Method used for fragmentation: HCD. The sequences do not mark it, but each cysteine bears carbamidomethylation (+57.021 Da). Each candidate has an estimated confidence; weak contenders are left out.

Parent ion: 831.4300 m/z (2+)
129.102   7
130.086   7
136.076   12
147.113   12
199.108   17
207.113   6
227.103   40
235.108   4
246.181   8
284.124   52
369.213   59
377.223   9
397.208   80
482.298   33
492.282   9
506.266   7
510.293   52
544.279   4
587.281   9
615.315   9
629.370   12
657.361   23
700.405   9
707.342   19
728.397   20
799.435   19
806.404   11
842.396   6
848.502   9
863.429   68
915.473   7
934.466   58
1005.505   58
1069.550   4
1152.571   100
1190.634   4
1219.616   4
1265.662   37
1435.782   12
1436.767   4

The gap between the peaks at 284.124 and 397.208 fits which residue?
A gap of 113.084 fits leucine or isoleucine (L/I), residue mass 113.084.

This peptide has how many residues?
The peptide has 16 residues.

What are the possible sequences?
#1 PEGLIFAAGVNSEMVK [very high]

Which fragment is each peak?
129.102 is y1-18, 130.086 is y1-17, 147.113 is y1, 199.108 is a2, 227.103 is b2, 246.181 is y2, 284.124 is b3, 369.213 is a4, 377.223 is y3, 397.208 is b4, 482.298 is a5, 492.282 is b5-18, 506.266 is y4, 510.293 is b5, 629.370 is a6, 657.361 is b6, 700.405 is a7, 707.342 is y6, 728.397 is b7, 799.435 is b8, 806.404 is y7, 863.429 is y8, 934.466 is y9, 1005.505 is y10, 1152.571 is y11, 1265.662 is y12

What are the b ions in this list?
b2, b3, b4, b5, b6, b7 and b8.

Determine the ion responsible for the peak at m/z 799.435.
You are looking at b8 at m/z 799.435, which corresponds to the first 8 residues (PEGLIFAA), charge 1+.